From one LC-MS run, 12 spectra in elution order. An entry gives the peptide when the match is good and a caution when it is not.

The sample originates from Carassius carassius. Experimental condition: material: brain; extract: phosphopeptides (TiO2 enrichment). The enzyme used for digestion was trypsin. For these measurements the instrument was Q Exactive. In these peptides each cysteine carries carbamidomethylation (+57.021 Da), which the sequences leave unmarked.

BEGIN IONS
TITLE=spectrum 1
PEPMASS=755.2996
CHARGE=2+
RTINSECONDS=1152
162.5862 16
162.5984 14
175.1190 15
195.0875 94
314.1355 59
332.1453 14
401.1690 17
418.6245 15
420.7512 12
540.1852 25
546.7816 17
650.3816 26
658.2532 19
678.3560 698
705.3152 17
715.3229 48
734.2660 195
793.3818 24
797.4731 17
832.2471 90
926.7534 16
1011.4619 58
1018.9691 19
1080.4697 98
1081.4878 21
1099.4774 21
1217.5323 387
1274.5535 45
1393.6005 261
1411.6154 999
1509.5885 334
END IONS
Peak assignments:
- y1, 175.1190
- b2, 195.0875
- b3-18, 314.1355
- b3, 332.1453
- b4-98, 401.1690
- y11(2+), 658.2532
- y6, 678.3560
- b7-98, 734.2660
- y7, 793.3818
- b7, 832.2471
- y9, 1011.4619
- y10-98, 1080.4697
- y11-98, 1217.5323
- y12-98, 1274.5535
- parent, 1509.5885
Candidates, best first: {"HGHS[+79.9663]MSDPGVSYR": "98%"}
Error: -1.4 ppm | Bond coverage: 6 of 12

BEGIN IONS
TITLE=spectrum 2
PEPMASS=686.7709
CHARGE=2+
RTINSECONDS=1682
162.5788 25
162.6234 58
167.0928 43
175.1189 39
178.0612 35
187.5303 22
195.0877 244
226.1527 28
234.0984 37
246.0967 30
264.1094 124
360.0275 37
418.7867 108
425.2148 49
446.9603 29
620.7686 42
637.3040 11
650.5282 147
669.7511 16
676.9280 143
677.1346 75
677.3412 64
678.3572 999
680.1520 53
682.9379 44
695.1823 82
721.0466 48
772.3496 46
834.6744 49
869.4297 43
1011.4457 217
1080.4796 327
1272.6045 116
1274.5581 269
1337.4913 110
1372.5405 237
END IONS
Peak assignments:
- a2, 167.0928
- y1, 175.1189
- b2, 195.0877
- b3-98, 264.1094
- y3, 425.2148
- y6, 678.3572
- b6, 695.1823
- y10-98, 1080.4796
- parent, 1372.5405
Candidates, best first: {"GHS[+79.9663]MSDPGVSYR": "85%", "GHSMS[+79.9663]DPGVSYR": "5%"}
These differ only in where the modification sits.
Error: -0.5 ppm | Bond coverage: 4 of 11

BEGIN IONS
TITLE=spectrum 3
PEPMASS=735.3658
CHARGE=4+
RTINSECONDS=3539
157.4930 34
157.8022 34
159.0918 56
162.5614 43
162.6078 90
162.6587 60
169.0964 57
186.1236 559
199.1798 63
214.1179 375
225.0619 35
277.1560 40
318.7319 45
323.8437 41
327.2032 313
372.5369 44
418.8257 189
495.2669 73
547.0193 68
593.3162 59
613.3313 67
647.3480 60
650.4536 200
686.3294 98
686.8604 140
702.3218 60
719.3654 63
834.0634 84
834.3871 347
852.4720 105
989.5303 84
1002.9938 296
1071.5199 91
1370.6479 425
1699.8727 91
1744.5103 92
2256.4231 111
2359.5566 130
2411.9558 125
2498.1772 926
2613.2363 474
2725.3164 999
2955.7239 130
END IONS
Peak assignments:
- imm. W, 159.0918
- a2, 186.1236
- b2, 214.1179
- b3, 327.2032
- y9(2+), 495.2669
- y11(2+), 613.3313
- y13(2+), 719.3654
- y8, 852.4720
- y9, 989.5303
- y18(2+), 1002.9938
- y19(2+), 1071.5199
- y24, 2725.3164
Candidates, best first: {"NVIIWGNHSSTQ[+0.9840]YPDVHHAIVNNHGK": "50%", "NVIIWGN[+0.9840]HSSTQYPDVHHAIVNNHGK": "20%", "NVIIWGNHSSTQYPDVHHAIVNNHGK with an M+1 precursor": "15%", "something else": "15%"}
Protein match: Malate dehydrogenase (LOC113046895, A0A6P6JXP0) | Residues: 197-222

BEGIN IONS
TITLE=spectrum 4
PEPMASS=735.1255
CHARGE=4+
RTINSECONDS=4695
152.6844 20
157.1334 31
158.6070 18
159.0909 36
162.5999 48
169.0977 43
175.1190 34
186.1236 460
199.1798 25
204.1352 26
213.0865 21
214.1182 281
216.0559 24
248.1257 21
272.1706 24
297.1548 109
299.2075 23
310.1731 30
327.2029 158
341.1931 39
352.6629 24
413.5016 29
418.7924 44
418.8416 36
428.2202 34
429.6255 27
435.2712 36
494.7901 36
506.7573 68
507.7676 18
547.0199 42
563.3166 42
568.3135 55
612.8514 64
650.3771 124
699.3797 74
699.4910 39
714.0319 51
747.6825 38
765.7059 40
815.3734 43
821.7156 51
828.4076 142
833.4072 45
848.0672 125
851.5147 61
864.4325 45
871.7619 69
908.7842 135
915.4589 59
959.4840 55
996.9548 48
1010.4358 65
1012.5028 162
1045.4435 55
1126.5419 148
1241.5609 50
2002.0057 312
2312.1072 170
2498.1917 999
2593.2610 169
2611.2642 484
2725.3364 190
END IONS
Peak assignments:
- imm. W, 159.0909
- a2, 186.1236
- y2, 204.1352
- internal PD, 213.0865
- b2, 214.1182
- a3, 299.2075
- b3-17, 310.1731
- b3, 327.2029
- y3, 341.1931
- y9(2+), 494.7901
- y10(2+), 563.3166
- y5, 568.3135
- y11(2+), 612.8514
- y19(3+), 714.0319
- y22(3+), 833.4072
- y8, 851.5147
- y24(3+), 908.7842
- y21, 2312.1072
- y22, 2498.1917
- y23-18, 2593.2610
- y23, 2611.2642
Candidates, best first: {"NVIIWGN[+0.9840]HSSTQYPDVHHAIVNLHGK": "50%", "NVIIWGNHSSTQ[+0.9840]YPDVHHAIVNLHGK": "30%", "something else": "20%"}
These differ only in where the modification sits.

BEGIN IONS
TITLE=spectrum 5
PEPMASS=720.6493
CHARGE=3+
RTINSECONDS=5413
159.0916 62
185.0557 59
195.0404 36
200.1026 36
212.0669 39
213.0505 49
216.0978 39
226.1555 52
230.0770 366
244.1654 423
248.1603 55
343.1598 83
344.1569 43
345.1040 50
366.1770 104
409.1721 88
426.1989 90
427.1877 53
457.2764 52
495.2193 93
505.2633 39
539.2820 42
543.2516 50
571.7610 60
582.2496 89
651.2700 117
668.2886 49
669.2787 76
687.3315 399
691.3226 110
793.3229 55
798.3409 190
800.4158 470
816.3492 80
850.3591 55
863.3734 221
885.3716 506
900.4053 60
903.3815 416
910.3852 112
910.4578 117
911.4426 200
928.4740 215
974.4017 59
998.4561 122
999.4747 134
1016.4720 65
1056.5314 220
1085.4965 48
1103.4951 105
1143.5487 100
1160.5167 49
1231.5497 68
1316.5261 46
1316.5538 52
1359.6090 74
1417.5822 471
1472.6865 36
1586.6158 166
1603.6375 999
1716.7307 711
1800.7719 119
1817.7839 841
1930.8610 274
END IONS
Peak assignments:
- imm. W, 159.0916
- b2-18, 212.0669
- b2-17, 213.0505
- b2, 230.0770
- y2, 248.1603
- b3, 343.1598
- b4-18, 426.1989
- b4-17, 427.1877
- y4, 505.2633
- b5-18, 539.2820
- y6, 691.3226
- y14-18(2+), 793.3229
- y15-17(2+), 850.3591
- y8, 863.3734
- y16-18(2+), 900.4053
- y9-17, 974.4017
- y12, 1316.5261
- y13, 1417.5822
- y14-17, 1586.6158
- y14, 1603.6375
- y15, 1716.7307
- y16-17, 1800.7719
- y16, 1817.7839
- y17, 1930.8610
Candidates, best first: {"DNLTLWTSDTQGDGEEQTK, carrying a sodium ion in place of a proton (+21.982 Da) at an undetermined site": "90%"}
Protein match: 14-3-3 protein epsilon (LOC113051723, A0A6P6KGR2) | Residues: 226-244

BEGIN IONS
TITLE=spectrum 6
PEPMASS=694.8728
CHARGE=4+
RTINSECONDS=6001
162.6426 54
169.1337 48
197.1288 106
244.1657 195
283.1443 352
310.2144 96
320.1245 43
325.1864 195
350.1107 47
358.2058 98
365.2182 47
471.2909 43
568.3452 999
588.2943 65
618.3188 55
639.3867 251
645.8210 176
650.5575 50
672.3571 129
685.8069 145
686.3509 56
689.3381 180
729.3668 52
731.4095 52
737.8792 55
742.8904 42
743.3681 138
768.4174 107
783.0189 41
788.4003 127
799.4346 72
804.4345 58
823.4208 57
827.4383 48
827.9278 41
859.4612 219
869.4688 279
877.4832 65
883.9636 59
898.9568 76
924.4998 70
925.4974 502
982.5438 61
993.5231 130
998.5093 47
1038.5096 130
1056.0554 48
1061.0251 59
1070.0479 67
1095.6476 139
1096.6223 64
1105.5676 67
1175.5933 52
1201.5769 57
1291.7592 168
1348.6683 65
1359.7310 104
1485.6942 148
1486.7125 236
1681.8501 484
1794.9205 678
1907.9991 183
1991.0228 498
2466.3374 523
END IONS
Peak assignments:
- internal PV-28, 169.1337
- internal PV, 197.1288
- y2, 244.1657
- a2, 283.1443
- internal PVL, 310.2144
- internal PLN, 325.1864
- y3, 358.2058
- y4, 471.2909
- y5, 568.3452
- y6, 639.3867
- b12(2+), 743.3681
- y7, 768.4174
- b6, 823.4208
- y8, 869.4688
- y16-17(2+), 883.9636
- y9, 982.5438
- b8, 993.5231
- b18-17(2+), 1061.0251
- y10, 1095.6476
- b10-18, 1201.5769
- y12, 1291.7592
- b11, 1348.6683
- b12, 1485.6942
- b14, 1681.8501
- b15, 1794.9205
- b16, 1907.9991
- b17-18, 1991.0228
- y22, 2466.3374
Candidates, best first: {"FYNELRVAPEEHPVLLTEAPLNPK": "99%"}
Error: +0.9 ppm | Bond coverage: 14 of 23

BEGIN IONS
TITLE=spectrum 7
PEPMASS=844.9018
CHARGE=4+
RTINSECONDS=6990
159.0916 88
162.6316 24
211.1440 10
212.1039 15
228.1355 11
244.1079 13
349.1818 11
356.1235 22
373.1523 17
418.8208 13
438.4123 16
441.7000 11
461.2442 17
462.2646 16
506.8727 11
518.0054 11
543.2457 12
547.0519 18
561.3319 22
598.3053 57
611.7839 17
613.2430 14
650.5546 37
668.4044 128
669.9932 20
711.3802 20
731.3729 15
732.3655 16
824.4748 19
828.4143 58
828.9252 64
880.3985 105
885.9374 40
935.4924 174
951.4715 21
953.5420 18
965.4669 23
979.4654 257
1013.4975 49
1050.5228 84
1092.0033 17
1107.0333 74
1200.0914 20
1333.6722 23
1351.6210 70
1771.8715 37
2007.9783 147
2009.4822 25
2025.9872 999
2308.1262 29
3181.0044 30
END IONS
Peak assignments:
- imm. W, 159.0916
- internal PI, 211.1440
- internal WG, 244.1079
- internal WGE, 373.1523
- y4, 461.2442
- y5, 598.3053
- b11(2+), 611.7839
- b5, 613.2430
- y6, 711.3802
- y7, 824.4748
- y14(2+), 828.4143
- b8, 880.3985
- y15(2+), 885.9374
- a9, 951.4715
- b9, 979.4654
- y18(2+), 1013.4975
- b12, 1351.6210
- y18-18, 2007.9783
- y18, 2025.9872
Candidates, best first: {"VDCHTGPIVWGEPGTN[+0.9840]GQHAFYQLIHQGTR": "85%", "something else": "15%"}
Error: -1.8 ppm | Bond coverage: 11 of 29 | Protein match: Glucose-6-phosphate isomerase (LOC113067210, A0A6P6MG14) | Residues: 370-399

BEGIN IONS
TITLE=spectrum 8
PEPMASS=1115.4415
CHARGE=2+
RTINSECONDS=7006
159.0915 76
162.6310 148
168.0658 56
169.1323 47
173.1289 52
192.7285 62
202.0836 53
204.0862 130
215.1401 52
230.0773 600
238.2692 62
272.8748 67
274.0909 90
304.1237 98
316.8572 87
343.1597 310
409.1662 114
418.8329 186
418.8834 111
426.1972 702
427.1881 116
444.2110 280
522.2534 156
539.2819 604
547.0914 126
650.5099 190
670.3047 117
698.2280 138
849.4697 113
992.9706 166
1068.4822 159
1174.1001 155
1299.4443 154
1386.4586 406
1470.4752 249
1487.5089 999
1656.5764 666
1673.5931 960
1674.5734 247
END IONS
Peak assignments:
- imm. W, 159.0915
- a2, 202.0836
- internal LT, 215.1401
- b2, 230.0773
- y3, 304.1237
- b3, 343.1597
- b4-18, 426.1972
- b4-17, 427.1881
- b4, 444.2110
- b5-18, 539.2819
- y7, 698.2280
- y12, 1299.4443
- y13, 1386.4586
- y14-17, 1470.4752
- y14, 1487.5089
- y15-17, 1656.5764
- y15, 1673.5931
Candidates, best first: {"DNLTLWTSDQQDDEGGEGNN + a sodium ion in place of a proton (+21.982 Da) (site open)": "40%", "something else": "60%"}

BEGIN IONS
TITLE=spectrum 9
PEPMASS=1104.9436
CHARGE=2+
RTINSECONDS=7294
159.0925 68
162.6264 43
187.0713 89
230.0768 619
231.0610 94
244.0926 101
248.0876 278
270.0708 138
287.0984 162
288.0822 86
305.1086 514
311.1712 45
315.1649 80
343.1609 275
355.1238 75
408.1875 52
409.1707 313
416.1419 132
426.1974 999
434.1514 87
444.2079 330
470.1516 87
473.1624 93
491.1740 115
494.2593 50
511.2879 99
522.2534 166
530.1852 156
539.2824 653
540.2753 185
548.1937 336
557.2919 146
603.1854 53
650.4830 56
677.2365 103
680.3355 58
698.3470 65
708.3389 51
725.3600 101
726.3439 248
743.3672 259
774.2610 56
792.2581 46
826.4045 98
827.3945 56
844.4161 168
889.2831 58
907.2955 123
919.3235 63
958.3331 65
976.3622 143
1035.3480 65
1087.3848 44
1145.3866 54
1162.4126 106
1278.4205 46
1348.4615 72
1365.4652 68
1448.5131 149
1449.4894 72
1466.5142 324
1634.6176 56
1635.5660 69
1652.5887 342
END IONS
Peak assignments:
- imm. W, 159.0925
- internal EG, 187.0713
- b2, 230.0768
- y2-17, 231.0610
- internal DQ, 244.0926
- y2, 248.0876
- y3-18, 287.0984
- y3-17, 288.0822
- y3, 305.1086
- a3, 315.1649
- b3, 343.1609
- y4-18, 416.1419
- b4-18, 426.1974
- y4, 434.1514
- b4, 444.2079
- y5-18, 473.1624
- y5, 491.1740
- y6-18, 530.1852
- b5-18, 539.2824
- y6, 548.1937
- b5, 557.2919
- y7, 677.2365
- b6-18, 725.3600
- b6-17, 726.3439
- b6, 743.3672
- y8, 792.2581
- b7-18, 826.4045
- b7-17, 827.3945
- b7, 844.4161
- y9-18, 889.2831
- y9, 907.2955
- y10, 1035.3480
- y11-18, 1145.3866
- y13, 1365.4652
- y14-18, 1448.5131
- y14-17, 1449.4894
- y14, 1466.5142
- y15-17, 1635.5660
- y15, 1652.5887
Candidates, best first: {"DNLTLWTSDQQDDEGGEGNN[+0.9840]": "80%", "DNLTLWTSDQQDDEGGEGN[+0.9840]N": "15%"}
These differ only in where the modification sits.

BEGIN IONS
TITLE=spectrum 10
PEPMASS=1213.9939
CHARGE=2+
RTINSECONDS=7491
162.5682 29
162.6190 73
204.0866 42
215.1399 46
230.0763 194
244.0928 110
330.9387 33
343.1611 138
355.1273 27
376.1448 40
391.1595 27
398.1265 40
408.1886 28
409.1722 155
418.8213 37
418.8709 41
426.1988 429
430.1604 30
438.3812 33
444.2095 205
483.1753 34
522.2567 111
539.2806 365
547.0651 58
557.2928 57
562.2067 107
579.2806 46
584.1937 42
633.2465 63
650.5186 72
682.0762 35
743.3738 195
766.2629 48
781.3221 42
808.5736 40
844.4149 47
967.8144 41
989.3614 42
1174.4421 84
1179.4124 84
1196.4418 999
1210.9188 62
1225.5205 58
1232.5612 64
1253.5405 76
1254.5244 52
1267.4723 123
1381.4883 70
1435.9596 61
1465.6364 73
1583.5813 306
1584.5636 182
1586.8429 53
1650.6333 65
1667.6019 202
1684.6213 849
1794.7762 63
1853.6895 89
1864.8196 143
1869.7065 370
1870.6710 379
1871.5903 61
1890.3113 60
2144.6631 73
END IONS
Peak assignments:
- internal LT, 215.1399
- b2, 230.0763
- y2-18, 244.0928
- b3, 343.1611
- y4, 376.1448
- b4-18, 426.1988
- b4, 444.2095
- b5-18, 539.2806
- b5, 557.2928
- y6, 562.2067
- y7, 633.2465
- b6, 743.3738
- b7, 844.4149
- y12-17, 1179.4124
- y12, 1196.4418
- y13, 1267.4723
- y14, 1381.4883
- b13, 1465.6364
- y16, 1583.5813
- y17-17, 1667.6019
- y17, 1684.6213
- b16, 1794.7762
- y18-17, 1853.6895
- y18, 1870.6710
Candidates, best first: {"DNLTLWTSDNAPDEAEAGEGGEN, carrying a sodium ion in place of a proton (+21.982 Da) at an undetermined site": "90%"}
Protein match: 14-3-3 protein zeta/delta (ywhaqb, A0A6P6LLK3) | Residues: 223-245

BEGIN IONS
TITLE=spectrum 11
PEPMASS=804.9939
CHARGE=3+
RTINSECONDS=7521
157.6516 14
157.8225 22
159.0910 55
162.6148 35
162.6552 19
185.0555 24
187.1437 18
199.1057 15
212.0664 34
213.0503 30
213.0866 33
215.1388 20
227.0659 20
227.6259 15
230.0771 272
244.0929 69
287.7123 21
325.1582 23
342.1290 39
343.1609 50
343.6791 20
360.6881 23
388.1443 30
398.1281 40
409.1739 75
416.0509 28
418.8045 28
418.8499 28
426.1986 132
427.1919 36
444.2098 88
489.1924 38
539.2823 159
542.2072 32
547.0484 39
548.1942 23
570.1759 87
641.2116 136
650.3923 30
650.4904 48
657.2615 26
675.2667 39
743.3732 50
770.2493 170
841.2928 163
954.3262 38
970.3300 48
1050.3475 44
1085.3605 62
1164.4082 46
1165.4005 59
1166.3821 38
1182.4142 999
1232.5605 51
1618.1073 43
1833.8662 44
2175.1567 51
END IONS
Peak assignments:
- imm. W, 159.0910
- internal LT-28, 187.1437
- b2-18, 212.0664
- b2-17, 213.0503
- internal PD, 213.0866
- internal LT, 215.1388
- b2, 230.0771
- internal AGD, 244.0929
- internal PDE, 342.1290
- b3, 343.1609
- internal SDNA, 388.1443
- y4, 398.1281
- b4-18, 426.1986
- b4, 444.2098
- b5-18, 539.2823
- internal PDEAE, 542.2072
- y6, 570.1759
- y7, 641.2116
- b6, 743.3732
- y8, 770.2493
- y9, 841.2928
- y10, 970.3300
- y11, 1085.3605
- y12-18, 1164.4082
- y12, 1182.4142
Candidates, best first: {"DNLTLWTSDNAPDEAEAGDGGEN with a sodium ion in place of a proton (+21.982 Da) (unlocalised)": "90%"}
Protein match: 14-3-3 protein zeta-like (LOC113117373, A0A6P6R7I9) | Residues: 223-245

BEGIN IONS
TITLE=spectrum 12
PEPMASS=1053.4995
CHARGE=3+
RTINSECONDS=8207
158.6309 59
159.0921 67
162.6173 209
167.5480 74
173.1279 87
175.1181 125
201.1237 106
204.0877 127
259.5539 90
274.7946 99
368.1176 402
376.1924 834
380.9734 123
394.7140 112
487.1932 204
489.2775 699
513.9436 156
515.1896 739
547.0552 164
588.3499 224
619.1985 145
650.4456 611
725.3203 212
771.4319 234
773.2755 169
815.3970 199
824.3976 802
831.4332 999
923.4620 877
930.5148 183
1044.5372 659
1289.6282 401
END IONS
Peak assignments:
- imm. W, 159.0921
- internal IS-28, 173.1279
- y1, 175.1181
- internal IS, 201.1237
- b3, 368.1176
- y3, 376.1924
- a4, 487.1932
- y4, 489.2775
- b4, 515.1896
- y5, 588.3499
- b6, 725.3203
- b7, 824.3976
- y7, 831.4332
- b8, 923.4620
- y8, 930.5148
- y9, 1044.5372
- y11, 1289.6282
Candidates, best first: {"DDHFPLVVWQTGSGTQTNMNVNEVISNR": "90%"}
Error: -3.8 ppm | Bond coverage: 13 of 27